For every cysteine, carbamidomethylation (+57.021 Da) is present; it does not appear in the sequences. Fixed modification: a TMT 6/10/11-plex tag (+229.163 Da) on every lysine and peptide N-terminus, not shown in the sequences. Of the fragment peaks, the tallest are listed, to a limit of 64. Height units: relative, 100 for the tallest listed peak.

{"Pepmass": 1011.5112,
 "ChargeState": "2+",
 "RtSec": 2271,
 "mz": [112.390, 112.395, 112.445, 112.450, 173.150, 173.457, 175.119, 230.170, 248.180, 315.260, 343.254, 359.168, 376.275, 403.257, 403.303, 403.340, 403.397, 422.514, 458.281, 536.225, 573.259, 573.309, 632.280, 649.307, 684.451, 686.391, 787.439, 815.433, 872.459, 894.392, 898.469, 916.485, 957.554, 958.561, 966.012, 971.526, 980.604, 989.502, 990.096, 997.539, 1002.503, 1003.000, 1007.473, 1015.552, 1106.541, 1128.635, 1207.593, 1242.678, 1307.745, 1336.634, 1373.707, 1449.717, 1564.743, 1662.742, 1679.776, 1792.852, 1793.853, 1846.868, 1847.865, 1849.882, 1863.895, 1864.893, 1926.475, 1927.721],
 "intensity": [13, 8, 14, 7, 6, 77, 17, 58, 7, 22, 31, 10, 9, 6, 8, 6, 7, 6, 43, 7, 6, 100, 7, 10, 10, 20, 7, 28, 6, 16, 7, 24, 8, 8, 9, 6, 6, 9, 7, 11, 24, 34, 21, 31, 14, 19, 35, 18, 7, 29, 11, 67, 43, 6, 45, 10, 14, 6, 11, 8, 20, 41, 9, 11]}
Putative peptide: IDDIETVINMLCNSR 0.99
Chemical formula: C81[13C]4H145N22[15N]O29S2
Monoisotopic mass: 2021.0125 Da
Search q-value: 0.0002
Species: Homo sapiens
Neutral mass: 2021.008 Da
Stretches of unproven order: C12-S14
Identified fragments: 175.119 = y1; 230.170 = whole tag; 315.260 = a1; 343.254 = b1; 359.168 = y3-NH3; 458.281 = b2; 536.225 = y4; 573.309 = b3; 632.280 = y5-NH3; 649.307 = y5; 686.391 = b4; 787.439 = a5; 815.433 = b5; 894.392 = y7; 898.469 = b6-H2O; 916.485 = b6; 997.539 = b7-H2O; 1002.503 = prec-H2O++; 1003.000 = prec-NH3++; 1007.473 = y8; 1015.552 = b7; 1106.541 = y9; 1128.635 = b8; 1207.593 = y10; 1242.678 = b9; 1336.634 = y11; 1373.707 = b10; 1449.717 = y12; 1564.743 = y13; 1662.742 = y14-NH3; 1679.776 = y14

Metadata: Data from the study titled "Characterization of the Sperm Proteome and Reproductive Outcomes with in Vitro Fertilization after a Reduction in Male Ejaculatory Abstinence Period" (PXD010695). Organism of origin: Homo sapiens. Experimental condition: material: sperm from semen; clinical group: normal. The protease here was trypsin. Fragmentation was carried out by HCD, with Orbitrap Fusion as the instrument.